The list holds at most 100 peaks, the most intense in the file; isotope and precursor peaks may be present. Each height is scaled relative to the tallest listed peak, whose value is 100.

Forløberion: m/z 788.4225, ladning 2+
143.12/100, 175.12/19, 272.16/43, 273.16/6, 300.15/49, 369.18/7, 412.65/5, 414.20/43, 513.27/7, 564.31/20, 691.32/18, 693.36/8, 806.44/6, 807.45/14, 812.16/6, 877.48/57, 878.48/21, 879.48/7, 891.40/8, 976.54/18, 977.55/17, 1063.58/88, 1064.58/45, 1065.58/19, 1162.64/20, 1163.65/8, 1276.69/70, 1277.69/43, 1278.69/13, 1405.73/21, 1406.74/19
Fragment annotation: 143.12 = a1 | 1063.58 = y9 | 1276.69 = y11 | 877.48 = y7 | 300.15 = b2 | 1064.58 = y9 13C | 414.20 = b3 | 272.16 = a2 | 1277.69 = y11 13C | 1405.73 = y12 | 878.48 = y7 13C | 564.31 = y4 | 1162.64 = y10 | 1406.74 = y12 13C | 1065.58 = y9 13C2 | 175.12 = y1 | 976.54 = y8 | 1278.69 = y11 13C2 | 693.36 = y5 | 1163.65 = y10 13C | 513.27 = b4 | 879.48 = y7 13C2 | 806.44 = y6 | 273.16 = a2 13C
Candidates:
* [+57.0215]-LENVSVALEFLER: 75%
* anything else: 25%
Neutral mass: 1574.830 Da

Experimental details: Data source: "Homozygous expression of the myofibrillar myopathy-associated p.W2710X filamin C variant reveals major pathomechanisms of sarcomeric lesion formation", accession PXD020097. Biological source: Mus musculus. Sample details: material: soleus muscle fiber sarcoplasm, laser-microdissected; extract: tryptic digest. Protease used: trypsin. Spectra were acquired on Q Exactive.